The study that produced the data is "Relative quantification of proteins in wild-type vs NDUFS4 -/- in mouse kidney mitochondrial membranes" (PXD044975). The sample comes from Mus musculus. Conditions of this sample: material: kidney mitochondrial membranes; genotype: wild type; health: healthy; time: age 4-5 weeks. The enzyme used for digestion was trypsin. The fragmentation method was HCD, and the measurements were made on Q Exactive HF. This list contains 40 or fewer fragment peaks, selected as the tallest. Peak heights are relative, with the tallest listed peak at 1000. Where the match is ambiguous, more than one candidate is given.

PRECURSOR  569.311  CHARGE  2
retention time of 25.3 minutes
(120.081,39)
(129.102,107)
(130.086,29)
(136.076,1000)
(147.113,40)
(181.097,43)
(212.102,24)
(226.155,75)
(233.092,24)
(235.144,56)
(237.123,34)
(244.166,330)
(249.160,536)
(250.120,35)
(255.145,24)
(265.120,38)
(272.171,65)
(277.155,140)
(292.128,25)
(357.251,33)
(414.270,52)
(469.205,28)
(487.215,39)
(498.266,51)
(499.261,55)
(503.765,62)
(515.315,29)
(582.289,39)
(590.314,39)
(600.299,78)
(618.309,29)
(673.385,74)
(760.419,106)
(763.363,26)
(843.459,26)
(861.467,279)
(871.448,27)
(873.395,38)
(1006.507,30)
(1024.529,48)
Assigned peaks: y1 +K at 147.113; y2 +P at 244.166; y3 +L at 357.251; y4 +G at 414.270; y5 +T at 515.315; y7 +GT at 673.385; y8 +S at 760.419; y9 +T at 861.467; y10 +Y at 1024.529; b2 +IY at 277.155; y1-H2O at 129.102; y1-NH3 at 130.086; y2-H2O at 226.155; y9-H2O at 843.459; y10-H2O++ at 503.765; b8-H2O at 763.363; a2 at 249.160; internal YT-CO at 237.123; internal YT at 265.120; Y immonium at 136.076
Proposed sequence: IYTSGTTGLPK
Certainty: 0.99
PTMs: none | Molecular formula: C51H84N12O17 | Calculated mass: 1136.6077 Da | Explained intensity: 80% | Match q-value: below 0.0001 | Precursor neutral mass: 1136.607 Da | Termini: one end was not made by the enzyme | Order taken from the database: G5-T6